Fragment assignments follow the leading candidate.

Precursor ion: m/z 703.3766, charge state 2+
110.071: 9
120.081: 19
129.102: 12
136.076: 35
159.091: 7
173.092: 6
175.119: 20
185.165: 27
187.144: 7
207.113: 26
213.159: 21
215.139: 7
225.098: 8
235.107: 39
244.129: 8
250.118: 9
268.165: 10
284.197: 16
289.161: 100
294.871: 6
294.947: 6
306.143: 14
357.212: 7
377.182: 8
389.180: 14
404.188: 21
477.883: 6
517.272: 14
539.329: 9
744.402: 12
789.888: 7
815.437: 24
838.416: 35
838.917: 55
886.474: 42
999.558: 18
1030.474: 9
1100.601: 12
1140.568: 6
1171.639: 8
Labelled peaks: y1 = 175.12, y2 = 289.16, y3 = 404.19, y4 = 517.27, y6 = 744.40, y7 = 815.44, y8 = 886.47, y9 = 999.56, y10 = 1100.60, y11 = 1171.64, b2 = 235.11, b3 = 306.14, b4-H2O = 389.18, a2 = 207.11, AT internal = 173.09, TL-CO internal = 187.14, TL internal = 215.14, AAT internal = 244.13, AATL internal = 357.21, Imm-Y = 136.08
Proposed sequence: YAATLAANLIN[+0.9840]NR
Certainty: very likely, 95%
PTMs: deamidation on N11; Elemental formula: C61H100N18O20; Precursor error: +1.8 ppm; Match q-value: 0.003; From protein: Elongation factor 3 (A0A0F7SH72); Species: Phaffia rhodozyma; Observed mass: 1404.739 Da; Residues the ladder does not order: Y1-A2, N8-L9

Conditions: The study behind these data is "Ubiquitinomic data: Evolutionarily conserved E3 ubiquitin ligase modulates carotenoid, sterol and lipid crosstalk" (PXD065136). Sample source (organism): Phaffia rhodozyma. Recorded for this sample: strain: CBS 6938; material: cells; time: 12 h culture; extract: K-ε-GG ubiquitin remnant peptide enrichment. The digest was prepared with trypsin. For these measurements the instrument was Q Exactive HF-X and fragmentation was done by HCD.